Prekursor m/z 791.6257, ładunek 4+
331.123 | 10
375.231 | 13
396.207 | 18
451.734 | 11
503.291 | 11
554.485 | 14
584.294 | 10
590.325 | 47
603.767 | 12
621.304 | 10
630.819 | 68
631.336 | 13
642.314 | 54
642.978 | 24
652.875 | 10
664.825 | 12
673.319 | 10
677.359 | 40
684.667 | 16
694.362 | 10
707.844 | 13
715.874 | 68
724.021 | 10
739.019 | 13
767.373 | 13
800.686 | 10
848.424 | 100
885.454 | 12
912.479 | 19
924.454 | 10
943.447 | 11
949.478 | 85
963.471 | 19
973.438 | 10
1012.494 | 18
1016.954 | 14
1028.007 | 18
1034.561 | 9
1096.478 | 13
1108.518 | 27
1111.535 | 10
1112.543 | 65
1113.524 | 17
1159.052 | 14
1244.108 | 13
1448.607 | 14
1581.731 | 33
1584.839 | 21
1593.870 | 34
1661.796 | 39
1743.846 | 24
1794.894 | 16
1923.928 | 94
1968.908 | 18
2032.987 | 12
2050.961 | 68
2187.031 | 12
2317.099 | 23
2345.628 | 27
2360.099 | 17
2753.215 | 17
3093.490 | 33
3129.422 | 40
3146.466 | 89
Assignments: {"y3 +ISR": 375.231, "y4 +Q": 503.291, "y5 +S": 590.325, "y6 +S": 677.359, "y7^2+ +N": 396.207, "y8 +G": 848.424, "y9 +T": 949.478, "y10 +Y": 1112.543, "b11^2+": 630.819, "b13^2+ +GL": 715.874, "b16 +YSN": 1794.894, "b17 +E": 1923.928, "b18^3+ +Q": 684.667, "b19^3+ +Y": 739.019, "y17-18^2+": 943.447, "SNE internal": 331.123}
Call: TFADKHTVNFVGLYSNEQYTGNSSQISR (90%)
Modified residues: none | Chemical formula: C138H207N39O47 | Precursor mass error: -8.5 ppm | Bonds covered: 12 of 27 | Source protein: TonB-linked outer membrane protein, SusC/RagA family (SAMN05444388_11739, A0A1M5VFT2) | Position in protein: 498-525 | Measured neutral mass: 3162.474 Da

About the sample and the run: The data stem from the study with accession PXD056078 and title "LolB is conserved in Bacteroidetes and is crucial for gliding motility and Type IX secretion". The sample material stems from Flavobacterium johnsoniae. Protease for the digest: trypsin. The data come from timsTOF Pro.